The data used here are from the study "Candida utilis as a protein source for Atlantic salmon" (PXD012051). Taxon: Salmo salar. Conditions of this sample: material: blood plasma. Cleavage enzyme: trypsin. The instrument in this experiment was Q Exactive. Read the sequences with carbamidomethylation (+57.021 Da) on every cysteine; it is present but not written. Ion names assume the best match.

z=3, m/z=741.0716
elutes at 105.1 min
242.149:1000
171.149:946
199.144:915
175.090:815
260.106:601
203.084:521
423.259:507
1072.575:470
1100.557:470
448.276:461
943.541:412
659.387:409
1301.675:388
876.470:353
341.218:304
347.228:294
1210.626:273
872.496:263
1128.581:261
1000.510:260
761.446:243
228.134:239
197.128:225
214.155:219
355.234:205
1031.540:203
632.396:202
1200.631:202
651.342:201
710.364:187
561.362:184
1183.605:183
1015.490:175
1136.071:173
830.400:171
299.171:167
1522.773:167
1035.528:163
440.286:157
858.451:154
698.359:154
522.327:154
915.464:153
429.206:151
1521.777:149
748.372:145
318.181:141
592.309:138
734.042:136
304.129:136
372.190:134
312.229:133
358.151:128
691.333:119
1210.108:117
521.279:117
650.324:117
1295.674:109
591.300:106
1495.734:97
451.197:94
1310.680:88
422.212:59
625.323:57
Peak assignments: a2 at 171.149 | b2 at 199.144 | b3 at 312.229 | LFG internal at 318.181 | VIQ internal at 341.218 | IQL internal at 355.234 | ANVH internal at 422.212 | y3 at 423.259 | b4 at 440.286 | y4 at 522.327 | y10-NH3^2 at 592.309 | y11^2 at 651.342 | y5 at 659.387 | y7 at 872.496 | y8 at 943.541 | y9 at 1072.575 | y10-NH3 at 1183.605 | y10 at 1200.631 | y11 at 1301.675 | y13 at 1521.777 | y13+i at 1522.773
Assignment: VVIQLFGYTQEANVHVYLK 99%
Mass error: -0.6 ppm
Matched intensity: 39%
Backbone bonds with an ion: 12 of 18
From protein: Complement C5 isoform X1 (c5, A0A1S3PRG9)
Residues: 39-57
Neutral mass: 2220.193 Da